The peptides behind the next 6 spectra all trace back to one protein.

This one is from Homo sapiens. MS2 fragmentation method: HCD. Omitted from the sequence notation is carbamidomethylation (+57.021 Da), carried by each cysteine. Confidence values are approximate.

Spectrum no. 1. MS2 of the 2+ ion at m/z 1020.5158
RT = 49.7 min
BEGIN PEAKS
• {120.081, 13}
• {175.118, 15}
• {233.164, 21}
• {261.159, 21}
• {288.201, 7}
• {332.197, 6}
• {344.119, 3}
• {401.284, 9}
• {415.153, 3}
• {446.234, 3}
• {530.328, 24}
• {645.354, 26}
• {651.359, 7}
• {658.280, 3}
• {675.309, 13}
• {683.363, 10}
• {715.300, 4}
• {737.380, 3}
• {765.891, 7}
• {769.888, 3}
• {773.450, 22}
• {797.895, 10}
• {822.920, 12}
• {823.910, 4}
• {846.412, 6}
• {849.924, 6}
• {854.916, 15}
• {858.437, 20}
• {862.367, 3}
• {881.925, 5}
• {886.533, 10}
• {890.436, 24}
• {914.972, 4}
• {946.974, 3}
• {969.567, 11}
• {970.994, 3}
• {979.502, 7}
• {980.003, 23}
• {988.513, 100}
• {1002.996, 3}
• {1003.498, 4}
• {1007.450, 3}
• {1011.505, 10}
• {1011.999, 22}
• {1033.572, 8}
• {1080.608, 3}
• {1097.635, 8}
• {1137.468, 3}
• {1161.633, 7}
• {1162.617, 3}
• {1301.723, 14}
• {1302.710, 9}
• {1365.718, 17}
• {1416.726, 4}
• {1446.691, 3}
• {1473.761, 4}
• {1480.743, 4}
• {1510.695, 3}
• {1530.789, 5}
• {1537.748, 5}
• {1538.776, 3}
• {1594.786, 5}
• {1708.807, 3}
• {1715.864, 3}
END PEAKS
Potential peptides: {"FLANGGDGFQM[+15.9949]IKDELLR": "near certain"}
Peak identities: 120.08 -> imm(F); 175.12 -> y1; 233.16 -> a2; 261.16 -> b2; 288.20 -> y2; 332.20 -> b3; 344.12 -> internal NGGD; 401.28 -> y3; 446.23 -> b4; 530.33 -> y4; 645.35 -> y5; 651.36 -> y11-CH4SO++; 658.28 -> b7-NH3; 675.31 -> b7; 683.36 -> y11++; 715.30 -> b8-NH3; 773.45 -> y6; 797.90 -> y14++; 822.92 -> y15-CH4SO++; 846.41 -> y15-NH3++; 854.92 -> y15++; 858.44 -> y16-CH4SO++; 862.37 -> b9-NH3; 881.93 -> y16-NH3++; 886.53 -> y7; 890.44 -> y16++; 946.97 -> y17++; 969.57 -> y8-CH4SO; 988.51 -> parent-CH4SO++; 1007.45 -> b10; 1011.51 -> parent-H2O++; 1012.00 -> parent-NH3++; 1033.57 -> y8; 1097.64 -> y9-CH4SO; 1137.47 -> b11-NH3; 1161.63 -> y9; 1301.72 -> y11-CH4SO; 1365.72 -> y11; 1446.69 -> b14-CH4SO; 1473.76 -> y13-CH4SO; 1480.74 -> y12; 1510.70 -> b14; 1530.79 -> y14-CH4SO; 1537.75 -> y13; 1594.79 -> y14; 1715.86 -> y16-CH4SO

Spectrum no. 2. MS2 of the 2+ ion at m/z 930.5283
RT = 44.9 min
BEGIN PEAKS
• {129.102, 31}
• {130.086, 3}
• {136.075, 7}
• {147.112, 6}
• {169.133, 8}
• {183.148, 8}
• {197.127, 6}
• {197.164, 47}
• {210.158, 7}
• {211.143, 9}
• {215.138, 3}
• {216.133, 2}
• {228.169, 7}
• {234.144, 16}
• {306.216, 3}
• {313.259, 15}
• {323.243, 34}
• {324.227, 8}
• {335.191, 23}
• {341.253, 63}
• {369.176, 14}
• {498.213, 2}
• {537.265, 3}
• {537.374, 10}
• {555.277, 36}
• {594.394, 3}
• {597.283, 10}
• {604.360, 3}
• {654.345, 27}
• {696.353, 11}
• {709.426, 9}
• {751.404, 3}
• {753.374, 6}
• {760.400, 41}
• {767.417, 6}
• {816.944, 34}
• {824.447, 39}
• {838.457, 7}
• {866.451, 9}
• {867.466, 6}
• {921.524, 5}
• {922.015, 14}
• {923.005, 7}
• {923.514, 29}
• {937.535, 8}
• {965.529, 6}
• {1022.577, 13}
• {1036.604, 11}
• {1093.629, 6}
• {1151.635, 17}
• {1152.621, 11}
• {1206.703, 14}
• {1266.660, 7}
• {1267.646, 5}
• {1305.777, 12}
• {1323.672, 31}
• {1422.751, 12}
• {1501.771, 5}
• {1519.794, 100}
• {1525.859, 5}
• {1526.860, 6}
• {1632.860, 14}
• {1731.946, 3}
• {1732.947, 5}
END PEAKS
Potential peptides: {"KVLPVGDEVVGIVGYTSK": "near certain"}
Peak identities: 129.10 -> y1-H2O; 130.09 -> y1-NH3; 136.08 -> imm(Y); 147.11 -> y1; 169.13 -> internal PV-CO; 197.13 -> internal PV; 210.16 -> b2-H2O; 211.14 -> b2-NH3; 216.13 -> y2-H2O; 228.17 -> b2; 234.14 -> y2; 313.26 -> a3; 323.24 -> b3-H2O; 324.23 -> b3-NH3; 335.19 -> y3; 341.25 -> b3; 369.18 -> internal PVGD; 537.27 -> y5-H2O; 537.37 -> b5; 555.28 -> y5; 594.39 -> b6; 597.28 -> internal PVGDEV; 654.35 -> y6; 709.43 -> b7; 751.40 -> y15-H2O++; 760.40 -> y15++; 767.42 -> y7; 816.94 -> y16++; 824.45 -> y8; 838.46 -> b8; 921.52 -> parent-H2O++; 922.02 -> parent-NH3++; 923.51 -> y9; 937.54 -> b9; 1022.58 -> y10; 1036.60 -> b10; 1093.63 -> b11; 1151.64 -> y11; 1206.70 -> b12; 1266.66 -> y12; 1305.78 -> b13; 1323.67 -> y13; 1422.75 -> y14; 1501.77 -> y15-H2O; 1519.79 -> y15; 1525.86 -> b15; 1526.86 -> b15 isotope; 1632.86 -> y16; 1731.95 -> y17; 1732.95 -> y17 isotope

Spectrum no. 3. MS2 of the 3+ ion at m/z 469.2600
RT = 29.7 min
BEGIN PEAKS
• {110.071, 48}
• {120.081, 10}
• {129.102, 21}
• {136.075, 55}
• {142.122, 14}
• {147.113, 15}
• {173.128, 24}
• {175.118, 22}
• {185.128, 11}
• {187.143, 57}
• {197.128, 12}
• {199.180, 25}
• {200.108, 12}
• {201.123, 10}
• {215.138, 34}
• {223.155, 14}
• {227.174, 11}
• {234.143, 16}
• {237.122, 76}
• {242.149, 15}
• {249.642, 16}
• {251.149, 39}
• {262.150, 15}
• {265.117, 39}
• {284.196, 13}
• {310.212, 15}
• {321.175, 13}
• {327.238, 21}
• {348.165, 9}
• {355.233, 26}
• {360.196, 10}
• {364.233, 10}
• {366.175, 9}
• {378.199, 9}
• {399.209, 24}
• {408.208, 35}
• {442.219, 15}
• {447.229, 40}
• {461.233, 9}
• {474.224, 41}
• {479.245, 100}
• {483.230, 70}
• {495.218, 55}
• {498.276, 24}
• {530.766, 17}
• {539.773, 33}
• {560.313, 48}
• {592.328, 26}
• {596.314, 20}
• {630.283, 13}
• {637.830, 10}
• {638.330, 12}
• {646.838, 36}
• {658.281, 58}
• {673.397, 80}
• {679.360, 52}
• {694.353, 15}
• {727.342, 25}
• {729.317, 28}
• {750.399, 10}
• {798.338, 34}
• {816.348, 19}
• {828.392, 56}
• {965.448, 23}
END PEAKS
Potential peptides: {"LTILHTNDVHSR": "very likely"}
Peak identities: 110.07 -> imm(H); 175.12 -> y1; 187.14 -> a2; 197.13 -> b2-H2O; 200.11 -> y3++; 215.14 -> b2; 249.64 -> y4++; 262.15 -> y2; 310.21 -> b3-H2O; 364.23 -> internal ILH; 399.21 -> y3; 474.22 -> y8-H2O++; 483.23 -> y8++; 498.28 -> y4; 530.77 -> y9-H2O++; 539.77 -> y9++; 596.31 -> y10++; 637.83 -> y11-H2O++; 638.33 -> y11-H2O++ isotope; 646.84 -> y11++; 727.34 -> y6; 828.39 -> y7; 965.45 -> y8

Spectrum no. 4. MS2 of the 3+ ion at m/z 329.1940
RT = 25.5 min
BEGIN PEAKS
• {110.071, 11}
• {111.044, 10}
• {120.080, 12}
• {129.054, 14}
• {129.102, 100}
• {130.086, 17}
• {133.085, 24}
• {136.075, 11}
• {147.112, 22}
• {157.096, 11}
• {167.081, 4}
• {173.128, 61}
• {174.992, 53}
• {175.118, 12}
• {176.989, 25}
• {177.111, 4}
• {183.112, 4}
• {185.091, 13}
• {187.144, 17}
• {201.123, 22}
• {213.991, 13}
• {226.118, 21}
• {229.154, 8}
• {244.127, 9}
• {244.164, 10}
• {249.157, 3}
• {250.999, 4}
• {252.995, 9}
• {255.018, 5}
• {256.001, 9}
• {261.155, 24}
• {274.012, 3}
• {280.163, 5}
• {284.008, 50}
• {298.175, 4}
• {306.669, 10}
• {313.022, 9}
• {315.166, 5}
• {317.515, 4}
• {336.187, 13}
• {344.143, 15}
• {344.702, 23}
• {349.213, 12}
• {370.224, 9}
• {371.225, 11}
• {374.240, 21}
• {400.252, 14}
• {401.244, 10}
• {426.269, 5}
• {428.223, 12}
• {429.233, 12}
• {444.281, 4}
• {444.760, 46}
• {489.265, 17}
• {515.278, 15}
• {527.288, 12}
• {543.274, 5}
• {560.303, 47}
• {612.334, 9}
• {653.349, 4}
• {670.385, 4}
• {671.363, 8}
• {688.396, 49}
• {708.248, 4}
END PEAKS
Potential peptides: {"PSIKADINK": "near certain"}
Peak identities: 129.10 -> y1-H2O; 130.09 -> y1-NH3; 147.11 -> y1; 157.10 -> a2; 167.08 -> b2-H2O; 185.09 -> b2; 244.13 -> y2-NH3; 249.16 -> b5++; 261.16 -> y2; 280.16 -> b3-H2O; 298.18 -> b3; 306.67 -> b6++; 315.17 -> internal KAD; 336.19 -> y6-NH3++; 344.70 -> y6++; 374.24 -> y3; 400.25 -> internal SIKA; 401.24 -> y7++; 426.27 -> b4; 444.76 -> y8++; 489.27 -> y4; 543.27 -> y5-NH3; 560.30 -> y5; 612.33 -> b6; 670.39 -> y6-H2O; 671.36 -> y6-NH3; 688.40 -> y6

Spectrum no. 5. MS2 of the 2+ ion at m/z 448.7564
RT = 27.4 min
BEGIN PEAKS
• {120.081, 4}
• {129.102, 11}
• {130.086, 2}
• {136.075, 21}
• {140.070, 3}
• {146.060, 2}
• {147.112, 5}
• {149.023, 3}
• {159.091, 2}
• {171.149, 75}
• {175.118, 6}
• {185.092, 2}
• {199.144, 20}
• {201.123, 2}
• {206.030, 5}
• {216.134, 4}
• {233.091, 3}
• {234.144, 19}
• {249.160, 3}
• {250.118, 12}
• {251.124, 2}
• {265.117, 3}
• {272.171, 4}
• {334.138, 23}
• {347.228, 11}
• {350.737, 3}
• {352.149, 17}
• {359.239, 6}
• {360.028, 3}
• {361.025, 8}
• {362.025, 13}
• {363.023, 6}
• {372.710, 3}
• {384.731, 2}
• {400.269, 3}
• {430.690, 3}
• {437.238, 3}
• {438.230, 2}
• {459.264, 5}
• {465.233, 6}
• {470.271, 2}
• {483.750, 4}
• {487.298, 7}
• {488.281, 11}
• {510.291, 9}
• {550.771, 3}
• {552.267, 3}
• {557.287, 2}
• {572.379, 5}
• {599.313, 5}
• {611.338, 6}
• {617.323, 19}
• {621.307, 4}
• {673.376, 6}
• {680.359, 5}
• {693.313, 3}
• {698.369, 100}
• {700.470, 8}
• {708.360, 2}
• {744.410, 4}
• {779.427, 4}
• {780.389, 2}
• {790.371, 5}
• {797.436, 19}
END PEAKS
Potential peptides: {"VVSTYISK": "near certain"}
Peak identities: 129.10 -> y1-H2O; 130.09 -> y1-NH3; 136.08 -> imm(Y); 147.11 -> y1; 171.15 -> a2; 199.14 -> b2; 201.12 -> internal IS; 216.13 -> y2-H2O; 234.14 -> y2; 265.12 -> internal TY; 334.14 -> internal STY-H2O; 347.23 -> y3; 352.15 -> internal STY; 465.23 -> internal STYI; 510.29 -> y4; 611.34 -> y5; 680.36 -> y6-H2O; 698.37 -> y6; 779.43 -> y7-H2O; 797.44 -> y7

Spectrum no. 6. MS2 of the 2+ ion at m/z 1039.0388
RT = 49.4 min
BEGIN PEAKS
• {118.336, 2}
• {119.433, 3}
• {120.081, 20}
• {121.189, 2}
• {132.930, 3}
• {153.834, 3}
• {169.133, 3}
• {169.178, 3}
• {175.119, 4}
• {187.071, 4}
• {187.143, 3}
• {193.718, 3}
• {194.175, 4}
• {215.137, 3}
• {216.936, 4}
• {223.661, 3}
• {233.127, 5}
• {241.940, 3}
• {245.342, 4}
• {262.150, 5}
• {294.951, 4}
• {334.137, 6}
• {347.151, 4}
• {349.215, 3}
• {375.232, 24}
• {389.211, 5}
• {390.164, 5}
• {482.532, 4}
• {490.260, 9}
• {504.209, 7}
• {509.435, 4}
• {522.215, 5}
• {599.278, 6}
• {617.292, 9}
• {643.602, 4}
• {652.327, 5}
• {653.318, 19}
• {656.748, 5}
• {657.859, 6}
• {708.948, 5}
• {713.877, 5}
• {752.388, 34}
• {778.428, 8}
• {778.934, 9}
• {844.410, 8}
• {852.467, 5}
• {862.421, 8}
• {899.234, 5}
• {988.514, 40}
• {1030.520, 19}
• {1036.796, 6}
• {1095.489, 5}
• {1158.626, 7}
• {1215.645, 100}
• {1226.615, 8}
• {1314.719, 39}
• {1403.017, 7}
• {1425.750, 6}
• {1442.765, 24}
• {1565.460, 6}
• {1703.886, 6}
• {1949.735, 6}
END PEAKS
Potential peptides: {"STGEFLQVGGIHVVYDLSR": "near certain"}
Peak identities: 120.08 -> imm(F); 175.12 -> y1; 187.07 -> internal GE; 262.15 -> y2; 334.14 -> internal GEF; 375.23 -> y3; 490.26 -> y4; 504.21 -> b5-H2O; 522.22 -> b5; 617.29 -> b6-H2O; 653.32 -> y5; 657.86 -> y12++; 752.39 -> y6; 778.43 -> y14++; 778.93 -> y14++ isotope; 844.41 -> b8-H2O; 862.42 -> b8; 988.51 -> y8; 1030.52 -> parent-NH3++; 1158.63 -> y10; 1215.65 -> y11; 1226.62 -> b12; 1314.72 -> y12; 1425.75 -> y13-NH3; 1442.77 -> y13

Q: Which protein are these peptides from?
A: 5'-nucleotidase (NT5E, P21589).

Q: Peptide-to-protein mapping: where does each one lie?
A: LTILHTNDVHSR (29-40), KVLPVGDEVVGIVGYTSK (162-179), PSIKADINK (318-326), STGEFLQVGGIHVVYDLSR (445-463), FLANGGDGFQMIKDELLR (500-517), VVSTYISK (527-534).

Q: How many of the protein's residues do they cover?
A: Out of 574 residues, 84; that is 15%.